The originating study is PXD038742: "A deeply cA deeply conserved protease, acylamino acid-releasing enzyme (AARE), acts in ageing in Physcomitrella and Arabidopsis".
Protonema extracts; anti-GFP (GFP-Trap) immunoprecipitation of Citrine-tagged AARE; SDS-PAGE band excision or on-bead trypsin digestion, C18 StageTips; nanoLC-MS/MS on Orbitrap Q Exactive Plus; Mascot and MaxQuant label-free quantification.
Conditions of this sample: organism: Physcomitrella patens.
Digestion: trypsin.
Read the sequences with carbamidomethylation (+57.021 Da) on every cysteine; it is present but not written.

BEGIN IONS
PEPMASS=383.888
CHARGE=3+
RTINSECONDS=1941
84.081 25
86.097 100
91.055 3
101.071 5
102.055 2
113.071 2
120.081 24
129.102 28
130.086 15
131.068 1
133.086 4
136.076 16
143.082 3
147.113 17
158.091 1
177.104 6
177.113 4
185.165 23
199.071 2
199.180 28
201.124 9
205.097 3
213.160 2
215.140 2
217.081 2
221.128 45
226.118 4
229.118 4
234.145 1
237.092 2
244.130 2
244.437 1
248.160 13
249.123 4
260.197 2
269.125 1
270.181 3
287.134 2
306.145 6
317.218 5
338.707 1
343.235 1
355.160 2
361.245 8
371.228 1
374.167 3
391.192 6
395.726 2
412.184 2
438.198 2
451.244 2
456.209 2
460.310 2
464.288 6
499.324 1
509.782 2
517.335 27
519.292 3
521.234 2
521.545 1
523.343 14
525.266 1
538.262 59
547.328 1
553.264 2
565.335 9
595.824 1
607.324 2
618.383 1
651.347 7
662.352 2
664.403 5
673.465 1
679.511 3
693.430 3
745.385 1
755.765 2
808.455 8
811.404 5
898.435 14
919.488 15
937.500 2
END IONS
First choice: LVEDKTFGLK
How sure: almost certain, 99%
PTMs: none
Formula: C53H88N12O16
Share of listed intensity explained: 45%
Bond coverage: 8 of 9
Neutral mass: 1148.642 Da
Order taken from the database: L1-V2
Explained peaks:
84.081,immonium K-17
86.097,immonium L/I
102.055,immonium E
120.081,immonium F
129.102,y1-18
130.086,y1-17
147.113,y1
185.165,a2
213.160,b2
260.197,y2
306.145,int(TFG)
317.218,y3
338.707,y6-17^2
395.726,y7-18^2
464.288,y4
509.782,y9-18^2
547.328,y5-18
565.335,y5
693.430,y6
808.455,y7
919.488,y8-18
937.500,y8